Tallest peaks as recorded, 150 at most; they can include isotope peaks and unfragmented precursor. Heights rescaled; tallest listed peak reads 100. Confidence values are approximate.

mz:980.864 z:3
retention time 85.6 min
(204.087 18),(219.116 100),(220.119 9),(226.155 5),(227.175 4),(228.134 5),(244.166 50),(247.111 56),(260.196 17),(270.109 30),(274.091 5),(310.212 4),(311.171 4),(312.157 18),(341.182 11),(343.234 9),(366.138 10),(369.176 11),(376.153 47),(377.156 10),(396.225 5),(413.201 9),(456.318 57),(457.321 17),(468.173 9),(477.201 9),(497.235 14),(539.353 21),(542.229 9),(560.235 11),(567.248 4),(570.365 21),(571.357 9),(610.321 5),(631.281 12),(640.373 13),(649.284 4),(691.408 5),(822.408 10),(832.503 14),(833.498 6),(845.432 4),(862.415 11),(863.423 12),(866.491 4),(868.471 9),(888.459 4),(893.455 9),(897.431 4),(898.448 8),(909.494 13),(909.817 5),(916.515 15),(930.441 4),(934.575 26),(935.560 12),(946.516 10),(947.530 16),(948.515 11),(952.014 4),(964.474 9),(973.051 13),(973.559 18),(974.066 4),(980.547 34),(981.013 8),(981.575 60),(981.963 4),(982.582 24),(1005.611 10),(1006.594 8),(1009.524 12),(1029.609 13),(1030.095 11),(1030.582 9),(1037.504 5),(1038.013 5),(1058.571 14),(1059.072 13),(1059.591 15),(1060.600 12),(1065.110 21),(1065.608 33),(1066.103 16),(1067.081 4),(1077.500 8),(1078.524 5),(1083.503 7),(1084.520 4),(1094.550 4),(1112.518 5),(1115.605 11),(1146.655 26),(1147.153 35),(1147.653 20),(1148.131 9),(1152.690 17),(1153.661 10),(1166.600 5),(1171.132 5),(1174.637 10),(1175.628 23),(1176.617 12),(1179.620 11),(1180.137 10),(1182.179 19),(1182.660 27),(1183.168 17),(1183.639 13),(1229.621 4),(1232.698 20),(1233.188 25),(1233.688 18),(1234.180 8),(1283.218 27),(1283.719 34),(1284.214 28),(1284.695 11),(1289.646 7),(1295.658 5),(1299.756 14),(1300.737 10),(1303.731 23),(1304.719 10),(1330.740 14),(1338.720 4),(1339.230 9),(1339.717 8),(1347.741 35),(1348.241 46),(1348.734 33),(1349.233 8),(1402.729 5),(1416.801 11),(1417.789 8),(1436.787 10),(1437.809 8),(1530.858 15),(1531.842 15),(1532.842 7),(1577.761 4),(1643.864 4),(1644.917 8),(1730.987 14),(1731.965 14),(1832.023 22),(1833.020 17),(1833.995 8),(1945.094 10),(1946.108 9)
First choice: M(ox)VETTAYALLTSLNLKDIN(deam)YVNPVIK
ID confidence: secure, 98%
Alternative assignments: none
Molecular formula: C133H218N30O42S
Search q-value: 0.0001
Protein match: Complement C5 (C5, P01031)
Residues: 1247-1272
Precursor neutral mass: 2939.570 Da
Residues the ladder does not order: M1-V2, S12-L13, D17-I18, Y20-V21, P23-V24, I25-K26
Peak identities: 219.116 -> a(2); 456.318 -> y(4); 247.111 -> b(2); 376.153 -> b(3); 1348.241 -> y(24)++ isotope; 1347.741 -> y(24)++; 1147.153 -> y(20)++ isotope; 1283.719 -> y(23)++ isotope; 1348.734 -> y(24)++ 2nd isotope; 1065.608 -> y(19)++ isotope; 1284.214 -> y(23)++ 2nd isotope; 1283.218 -> y(23)++; 1146.655 -> y(20)++; 1175.628 -> y(10); 1303.731 -> y(11); 1832.023 -> y(16); 570.365 -> y(5); 1065.110 -> y(19)++; 1232.698 -> y(22)++; 1147.653 -> y(20)++ 2nd isotope; 1182.179 -> y(21)++; 312.157 -> b(3)-CH4SO; 973.559 -> y(17)++ isotope; 1833.020 -> y(16) isotope; 457.321 -> y(4) isotope; 260.196 -> y(2); 947.530 -> y(8); 1066.103 -> y(19)++ 2nd isotope; 1530.858 -> y(13); 916.515 -> y(16)++; 832.503 -> y(7); 1730.987 -> y(15); 1029.609 -> y(18)++; 973.051 -> y(17)++; 631.281 -> b(6)-H2O; 560.235 -> b(5)-H2O; 1416.801 -> y(12); 377.156 -> b(3) isotope; 1945.094 -> y(17); 1339.230 -> y(24)-NH3++; 477.201 -> b(4); 1946.108 -> y(17) isotope; 413.201 -> b(4)-CH4SO; 220.119 -> a(2) isotope; 1349.233 -> y(24)++ 3rd isotope; 228.134 -> int. LN; 649.284 -> b(6); 310.212 -> int. PVI; 311.171 -> int. VNP; 1338.720 -> y(24)-H2O++; 227.175 -> int. LL; 974.066 -> y(17)++ 2nd isotope

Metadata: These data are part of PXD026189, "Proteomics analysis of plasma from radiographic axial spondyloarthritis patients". Sampled organism(s): Homo sapiens. Sample details: material: depleted plasma; treatment: adalimumab; clinical group: axial spondyloarthritis, non-responder. Enzymatic digestion was performed using trypsin. Measured on Q Exactive HF.